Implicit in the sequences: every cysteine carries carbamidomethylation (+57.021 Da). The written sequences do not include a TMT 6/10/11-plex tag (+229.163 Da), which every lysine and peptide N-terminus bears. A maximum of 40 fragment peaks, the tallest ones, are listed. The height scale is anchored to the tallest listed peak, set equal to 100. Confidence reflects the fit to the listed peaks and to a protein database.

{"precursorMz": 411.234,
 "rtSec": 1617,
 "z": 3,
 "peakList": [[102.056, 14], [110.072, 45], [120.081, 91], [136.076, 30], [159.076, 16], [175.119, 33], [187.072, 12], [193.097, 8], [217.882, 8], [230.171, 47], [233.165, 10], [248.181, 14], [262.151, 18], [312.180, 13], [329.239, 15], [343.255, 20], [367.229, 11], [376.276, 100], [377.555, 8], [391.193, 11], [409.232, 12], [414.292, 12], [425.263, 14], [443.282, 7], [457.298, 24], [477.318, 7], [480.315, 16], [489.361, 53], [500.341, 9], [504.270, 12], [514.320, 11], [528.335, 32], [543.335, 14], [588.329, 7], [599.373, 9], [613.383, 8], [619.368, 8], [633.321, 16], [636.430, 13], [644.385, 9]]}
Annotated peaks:
y1: 175.119
y2: 262.151
y3: 391.193
y5: 633.321
b1: 343.255
b2: 457.298
b3: 528.335
b4: 599.373
a3: 500.341
immonium E: 102.056
cleaved tag: 230.171
Ranking:
1) INAAEIESR: 99%
Calculated monoisotopic mass: 1230.6771 Da; From protein: Tyrosine-protein phosphatase non-receptor type 11 (Ptpn11, P41499); Position in protein: 221-229; Precursor neutral mass: 1230.680 Da
Probable second peptide in the scan: LAETYLHR/3 at m/z 411.24, with y2 312.180, b2 414.292, y3 425.263, b3 543.335, y4 588.329, b4 644.385

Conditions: The sample analysed here came from Rattus norvegicus. Cleavage enzyme: trypsin. Setup: Q Exactive HF, HCD.